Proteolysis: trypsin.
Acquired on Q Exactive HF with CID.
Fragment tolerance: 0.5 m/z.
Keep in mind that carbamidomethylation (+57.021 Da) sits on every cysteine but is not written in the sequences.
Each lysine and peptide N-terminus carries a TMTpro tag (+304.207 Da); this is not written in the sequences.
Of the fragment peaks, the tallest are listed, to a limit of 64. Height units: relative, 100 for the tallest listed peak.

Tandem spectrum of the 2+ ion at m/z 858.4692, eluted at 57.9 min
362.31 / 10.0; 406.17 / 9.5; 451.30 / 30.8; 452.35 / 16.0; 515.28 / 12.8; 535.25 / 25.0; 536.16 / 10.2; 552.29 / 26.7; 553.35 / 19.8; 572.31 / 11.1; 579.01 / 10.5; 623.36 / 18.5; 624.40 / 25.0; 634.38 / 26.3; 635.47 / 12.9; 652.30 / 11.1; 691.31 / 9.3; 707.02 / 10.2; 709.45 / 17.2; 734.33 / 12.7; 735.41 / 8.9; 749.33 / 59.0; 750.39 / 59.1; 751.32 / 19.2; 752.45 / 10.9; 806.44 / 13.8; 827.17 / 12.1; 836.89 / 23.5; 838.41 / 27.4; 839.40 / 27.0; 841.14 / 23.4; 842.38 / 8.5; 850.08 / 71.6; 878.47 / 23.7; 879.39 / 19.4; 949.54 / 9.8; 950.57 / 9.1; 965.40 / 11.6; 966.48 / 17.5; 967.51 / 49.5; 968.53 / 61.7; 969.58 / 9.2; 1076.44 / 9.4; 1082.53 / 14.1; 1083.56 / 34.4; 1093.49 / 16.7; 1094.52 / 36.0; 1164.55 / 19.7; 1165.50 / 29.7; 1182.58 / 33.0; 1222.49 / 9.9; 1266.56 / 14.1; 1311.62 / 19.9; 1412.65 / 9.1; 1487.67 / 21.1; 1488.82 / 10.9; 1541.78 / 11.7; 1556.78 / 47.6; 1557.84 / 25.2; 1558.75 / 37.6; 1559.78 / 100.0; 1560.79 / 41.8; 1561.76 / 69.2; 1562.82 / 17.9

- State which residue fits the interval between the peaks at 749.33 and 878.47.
  The gap comes to 129.14. The residue that fits is glutamate (E), residue mass 129.04.

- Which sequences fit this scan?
  TEVDESQATK
Estimated probability: 0.99
Runners-up: nothing close

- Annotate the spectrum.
  451.30 y1
552.29 y2
623.36 y3
838.41 y5
967.51 y6
1082.53 y7
406.17 b1
535.25 b2
634.38 b3
749.33 b4
878.47 b5
965.40 b6
1093.49 b7
1164.55 b8
949.54 y6-H2O
1076.44 b7-NH3
536.16 b2 isotope
635.47 b3 isotope

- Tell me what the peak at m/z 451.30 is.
  Identity of m/z 451.30: y1 - the last residue (K), charge 1+.

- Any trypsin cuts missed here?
  No missed sites.